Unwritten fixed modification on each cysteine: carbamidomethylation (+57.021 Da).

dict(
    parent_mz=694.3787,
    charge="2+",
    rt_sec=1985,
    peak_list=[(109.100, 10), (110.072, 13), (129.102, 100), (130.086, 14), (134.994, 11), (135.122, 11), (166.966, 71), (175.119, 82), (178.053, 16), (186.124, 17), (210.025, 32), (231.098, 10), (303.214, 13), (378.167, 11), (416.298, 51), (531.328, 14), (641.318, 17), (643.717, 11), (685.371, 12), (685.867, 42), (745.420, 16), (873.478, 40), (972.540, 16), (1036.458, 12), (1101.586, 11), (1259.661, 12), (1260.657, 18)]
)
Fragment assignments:
y1+ +R: 175.119
y2+ +K: 303.214
y3+ +I: 416.298
y4+ +D: 531.328
y6+ +VD: 745.420
y7+ +Q: 873.478
y8+ +V: 972.540
y9+ +E: 1101.586
y11+ +GT: 1259.661
b2+ +KG: 186.124
p-H2O++: 685.371
p-NH3++: 685.867
TE internal: 231.098
y11+ 13C: 1260.657
Likeliest peptide: KGTEVQVDDIKR (confidence 99%)
Mods: none
Formula: C58H102N18O21
Bonds covered: 10 of 11
Source protein: RuvB-like 2 (Ruvbl2, Q9WTM5)
Protein's organism: Mus musculus
Precursor neutral mass: 1386.743 Da

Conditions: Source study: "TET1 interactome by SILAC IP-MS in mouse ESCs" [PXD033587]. The sample was taken from Mus musculus. Experimental condition: material: embryonic stem cells; silac mix: Tet1 FLAG IP (light) vs empty vector IP (heavy). Protease used: trypsin. Acquisition details: instrument LTQ Orbitrap Velos, fragmentation HCD.